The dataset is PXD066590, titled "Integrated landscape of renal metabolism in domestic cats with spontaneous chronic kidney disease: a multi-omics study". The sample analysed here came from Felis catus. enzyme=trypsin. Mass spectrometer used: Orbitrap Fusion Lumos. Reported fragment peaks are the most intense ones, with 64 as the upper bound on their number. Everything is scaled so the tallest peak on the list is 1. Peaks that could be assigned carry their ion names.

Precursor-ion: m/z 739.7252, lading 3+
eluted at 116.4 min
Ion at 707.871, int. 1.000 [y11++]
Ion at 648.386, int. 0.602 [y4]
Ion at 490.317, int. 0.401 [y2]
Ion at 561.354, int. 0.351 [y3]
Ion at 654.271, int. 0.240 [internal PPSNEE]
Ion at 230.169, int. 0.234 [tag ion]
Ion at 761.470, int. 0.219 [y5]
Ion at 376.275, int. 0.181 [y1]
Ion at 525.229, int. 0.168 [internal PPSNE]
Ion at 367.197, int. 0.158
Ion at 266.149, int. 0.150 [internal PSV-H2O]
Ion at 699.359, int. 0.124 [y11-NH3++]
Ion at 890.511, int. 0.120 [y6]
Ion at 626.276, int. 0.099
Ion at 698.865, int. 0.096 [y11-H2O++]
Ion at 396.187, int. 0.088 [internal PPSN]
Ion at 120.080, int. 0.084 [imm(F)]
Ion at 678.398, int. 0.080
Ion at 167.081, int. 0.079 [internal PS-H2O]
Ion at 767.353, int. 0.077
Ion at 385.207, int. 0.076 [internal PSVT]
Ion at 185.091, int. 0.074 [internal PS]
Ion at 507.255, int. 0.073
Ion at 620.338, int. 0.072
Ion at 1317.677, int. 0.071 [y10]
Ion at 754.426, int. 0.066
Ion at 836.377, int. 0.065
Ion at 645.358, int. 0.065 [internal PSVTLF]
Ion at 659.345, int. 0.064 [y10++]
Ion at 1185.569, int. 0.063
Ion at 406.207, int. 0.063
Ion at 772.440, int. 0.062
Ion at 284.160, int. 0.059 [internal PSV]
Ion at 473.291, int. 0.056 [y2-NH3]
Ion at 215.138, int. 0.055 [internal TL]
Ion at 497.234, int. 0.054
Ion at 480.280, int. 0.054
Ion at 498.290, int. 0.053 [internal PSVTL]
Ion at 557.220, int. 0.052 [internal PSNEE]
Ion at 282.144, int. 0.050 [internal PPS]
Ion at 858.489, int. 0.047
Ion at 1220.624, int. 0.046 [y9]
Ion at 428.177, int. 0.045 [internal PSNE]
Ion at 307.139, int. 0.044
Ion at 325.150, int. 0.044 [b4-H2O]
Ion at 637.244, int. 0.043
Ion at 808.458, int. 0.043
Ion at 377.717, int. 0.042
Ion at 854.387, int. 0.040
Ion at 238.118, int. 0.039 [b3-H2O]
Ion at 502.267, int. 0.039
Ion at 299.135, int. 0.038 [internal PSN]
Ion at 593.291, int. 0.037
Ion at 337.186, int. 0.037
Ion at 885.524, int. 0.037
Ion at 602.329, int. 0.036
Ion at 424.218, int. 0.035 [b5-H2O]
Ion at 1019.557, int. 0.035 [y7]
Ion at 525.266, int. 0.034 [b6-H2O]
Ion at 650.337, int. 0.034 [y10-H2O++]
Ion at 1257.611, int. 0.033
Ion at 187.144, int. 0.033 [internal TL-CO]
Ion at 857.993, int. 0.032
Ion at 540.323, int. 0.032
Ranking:
1. SAPSVTLFPPSNEELSANK(tmt) - 98%
Molecular formula: C95[13C]4H158N23[15N]O33 | Error: +0.5 ppm | Backbone bonds with an ion: 10 of 18 | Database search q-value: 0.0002 | Observed mass: 2216.154 Da | Order not fixed by the main ion series: S1-F8, S11-N12